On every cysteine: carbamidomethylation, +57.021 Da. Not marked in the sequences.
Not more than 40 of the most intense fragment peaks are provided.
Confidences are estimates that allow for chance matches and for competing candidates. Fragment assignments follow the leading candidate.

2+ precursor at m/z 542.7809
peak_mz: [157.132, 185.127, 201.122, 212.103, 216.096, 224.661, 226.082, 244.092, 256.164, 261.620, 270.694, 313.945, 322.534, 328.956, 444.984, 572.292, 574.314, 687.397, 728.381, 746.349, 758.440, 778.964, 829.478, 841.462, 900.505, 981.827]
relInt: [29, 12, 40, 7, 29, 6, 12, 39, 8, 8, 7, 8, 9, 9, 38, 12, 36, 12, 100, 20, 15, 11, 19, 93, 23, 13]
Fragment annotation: 572.292 -> y4, 728.381 -> y6 +GV, 841.462 -> y7 +L, 244.092 -> b2 +NE, 226.082 -> b2-H2O, 216.096 -> a2, 212.103 -> int. NP
Top candidate: NELGVNPWR
How sure: probable, 90%
PTMs: none; Formula: C48H73N15O14; Theoretical neutral mass: 1083.5461 Da; Precursor mass error: +1.0 ppm; Intensity explained: 48%; Cleavages seen: 3 of 8; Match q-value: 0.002; Organism: Paramecium tetraurelia; Residues the ladder does not order: N1-E2, G4-V5, N6-R9

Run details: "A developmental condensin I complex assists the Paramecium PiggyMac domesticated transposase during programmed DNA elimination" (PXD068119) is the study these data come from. The biological source of the sample is Paramecium tetraurelia. Digestion of the proteins employed trypsin. Acquisition was done on timsTOF Pro 2.